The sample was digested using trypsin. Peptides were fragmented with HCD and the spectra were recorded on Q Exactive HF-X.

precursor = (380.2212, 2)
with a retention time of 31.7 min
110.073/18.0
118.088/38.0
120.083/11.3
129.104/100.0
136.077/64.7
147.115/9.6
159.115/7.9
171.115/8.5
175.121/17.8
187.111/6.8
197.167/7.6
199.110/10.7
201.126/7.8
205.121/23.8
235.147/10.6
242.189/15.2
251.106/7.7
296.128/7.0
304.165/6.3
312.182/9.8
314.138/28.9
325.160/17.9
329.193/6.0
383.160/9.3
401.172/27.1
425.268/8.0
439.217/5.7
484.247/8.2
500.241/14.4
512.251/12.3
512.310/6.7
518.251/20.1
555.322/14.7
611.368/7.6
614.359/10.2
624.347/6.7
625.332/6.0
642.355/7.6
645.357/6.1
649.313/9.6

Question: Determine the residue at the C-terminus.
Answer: V, that is, valine.

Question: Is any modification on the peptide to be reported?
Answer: None to report.

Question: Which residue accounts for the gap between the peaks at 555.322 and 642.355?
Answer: Taking the difference yields 87.033, in agreement with serine (S), residue mass 87.032.

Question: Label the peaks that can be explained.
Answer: 118.088 -> y1 | 314.138 -> PTD internal | 401.172 -> PTDS internal | 205.121 -> y2 | 518.251 -> y5 | 242.189 -> b2 | 555.322 -> b5 | 500.241 -> y5-H2O | 614.359 -> a6 | 642.355 -> b6 | 296.128 -> PTD-H2O internal | 187.111 -> y2-H2O | 624.347 -> b6-H2O | 625.332 -> b6-NH3

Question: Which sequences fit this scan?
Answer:
#1 KIPTDSV: 0.98